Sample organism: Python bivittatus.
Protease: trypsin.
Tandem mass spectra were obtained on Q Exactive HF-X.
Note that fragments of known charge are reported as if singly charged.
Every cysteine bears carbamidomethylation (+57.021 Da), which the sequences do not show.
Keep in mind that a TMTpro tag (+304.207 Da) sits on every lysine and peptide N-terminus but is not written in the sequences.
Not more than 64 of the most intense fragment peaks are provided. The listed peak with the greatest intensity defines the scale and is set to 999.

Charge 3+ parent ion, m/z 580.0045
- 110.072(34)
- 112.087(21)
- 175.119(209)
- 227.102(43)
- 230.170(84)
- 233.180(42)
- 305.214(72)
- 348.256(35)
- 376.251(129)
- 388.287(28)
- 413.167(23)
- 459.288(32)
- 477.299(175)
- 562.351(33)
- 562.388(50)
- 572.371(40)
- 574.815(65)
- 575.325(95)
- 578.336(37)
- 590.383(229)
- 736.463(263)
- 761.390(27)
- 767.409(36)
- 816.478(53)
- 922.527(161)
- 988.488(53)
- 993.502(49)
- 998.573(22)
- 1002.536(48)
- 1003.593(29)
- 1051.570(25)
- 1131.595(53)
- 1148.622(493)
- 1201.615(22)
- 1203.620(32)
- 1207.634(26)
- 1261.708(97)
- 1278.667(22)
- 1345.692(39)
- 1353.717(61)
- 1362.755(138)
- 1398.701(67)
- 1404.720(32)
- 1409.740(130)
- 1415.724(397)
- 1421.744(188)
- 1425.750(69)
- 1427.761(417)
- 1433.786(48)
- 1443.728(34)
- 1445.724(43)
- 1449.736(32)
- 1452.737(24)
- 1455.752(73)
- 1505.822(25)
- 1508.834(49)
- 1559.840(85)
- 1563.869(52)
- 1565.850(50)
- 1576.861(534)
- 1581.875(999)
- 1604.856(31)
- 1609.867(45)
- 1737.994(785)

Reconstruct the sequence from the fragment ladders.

With m/z 580.0045 and charge 3+, the precursor has a neutral mass of 1736.992 Da.

y series, read from the C-terminus, beginning at water plus a proton (19.018):
y1 175.119: +156.101 = R
y3 736.463: +561.344 = a gap (could be E + K(+304.21), in either order)
y ion 922.527: +186.064 = a gap (could be W, or A + D, or E + G, in either order)
y ion 1051.570: +129.043 = E
y ion 1148.622: +97.052 = P
y ion 1261.708: +113.086 = L/I
y ion 1362.755: +101.047 = T
Remainder from the last y ion to MH+: 375.24 = A with the terminal +304.21

Here is the b series, read from the N-terminus and starting from a proton (1.007):
b1 376.251: +375.244 = A with the terminal +304.21
b2 477.299: +101.048 = T
b3 590.383: +113.084 = L/I
b5 816.478: +226.095 = a gap (could be E + P, in either order)
b7 1002.536: +186.058 = a gap (could be A + D, or E + G, in either order)
Mass difference, last b ion to MH+ minus H2O: 717.45 = residues left unassigned

What the steps support is ATLPE[186.058][561.344]R; they leave the rest open. Read L as L or I.

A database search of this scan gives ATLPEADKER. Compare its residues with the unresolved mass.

Gap 186.058 -> AD (186.064)
Gap 561.344 -> K[+304.2071]E (561.345)
The peptide's calculated mass is 1736.992 Da.

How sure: 99%
Marked peaks: 112.087 imm(R-NH3), 175.119 y(1), 305.214 intact tag, 348.256 a(1), 376.251 b(1), 413.167 internal PEAD, 459.288 b(2)-H2O, 477.299 b(2), 562.388 a(3), 572.371 b(3)-H2O, 574.815 y(7) 2+, 590.383 b(3), 736.463 y(3), 816.478 b(5), 922.527 y(5), 1002.536 b(7), 1051.570 y(6), 1131.595 y(7)-NH3, 1148.622 y(7), 1261.708 y(8), 1362.755 y(9), 1737.994 prec